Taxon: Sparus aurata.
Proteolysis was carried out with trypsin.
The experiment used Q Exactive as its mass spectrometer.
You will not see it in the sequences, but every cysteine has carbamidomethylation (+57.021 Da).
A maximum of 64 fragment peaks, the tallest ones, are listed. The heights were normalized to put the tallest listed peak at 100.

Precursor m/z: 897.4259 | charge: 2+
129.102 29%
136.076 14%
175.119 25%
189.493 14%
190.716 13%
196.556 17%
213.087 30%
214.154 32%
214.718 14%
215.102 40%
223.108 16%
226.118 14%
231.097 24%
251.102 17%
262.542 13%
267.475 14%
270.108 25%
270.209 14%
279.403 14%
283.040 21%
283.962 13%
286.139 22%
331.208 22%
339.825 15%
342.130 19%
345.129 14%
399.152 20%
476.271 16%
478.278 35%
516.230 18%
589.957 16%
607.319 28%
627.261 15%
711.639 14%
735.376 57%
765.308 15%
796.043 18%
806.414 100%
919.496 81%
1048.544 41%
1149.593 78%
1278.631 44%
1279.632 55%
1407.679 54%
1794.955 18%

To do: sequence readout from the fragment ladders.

The precursor has m/z 897.4259 and charge 2+, which gives a neutral mass of 1792.837 Da.

y series, C-terminal end first, starting from the mass of water plus a proton (19.018):
y1 175.119: +156.101 = R
y(n) 331.208: +156.089 = perhaps R, or G + V (order unknown)
y(n) 478.278: +147.070 = F
y(n) 607.319: +129.041 = E
y(n) 735.376: +128.057 = Q
y(n) 806.414: +71.038 = A
y(n) 919.496: +113.082 = L/I
y(n) 1048.544: +129.048 = E
y(n) 1149.593: +101.049 = T
y(n) 1278.631: +129.038 = E
y(n) 1407.679: +129.048 = E
The gap from the last y ion to the whole peptide (MH+) is 386.17, which corresponds to a gap (residues unknown)

Reading from the N-terminal end, the b series starts at a proton (1.007):
b2 215.102: +214.095 = perhaps D + V (order unknown)
b3 286.139: +71.037 = A
b5 516.230: +230.091 = perhaps E + T, or M + V (order unknown)

Between the cleavages of b 286.139 and y 1407.679, by the precursor mass: 101.03 = T

Result: <gap 214.095>ATEETELAQEF<gap 156.089>R, incomplete where a mass is shown. L = Leu or Ile.

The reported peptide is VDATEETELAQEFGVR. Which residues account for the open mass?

214.095 = VD (calculated 214.095)
156.089 = GV (calculated 156.090)
The whole peptide comes to 1792.848 Da, against 1792.837 measured.

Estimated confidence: very likely
Assignments:
- 175.119: y1
- 213.087: int. TE-18
- 215.102: b2
- 231.097: int. TE
- 286.139: b3
- 331.208: y3
- 478.278: y4
- 516.230: b5
- 607.319: y5
- 627.261: b6-18
- 735.376: y6
- 806.414: y7
- 919.496: y8
- 1048.544: y9
- 1149.593: y10
- 1278.631: y11
- 1279.632: y11 isotope
- 1407.679: y12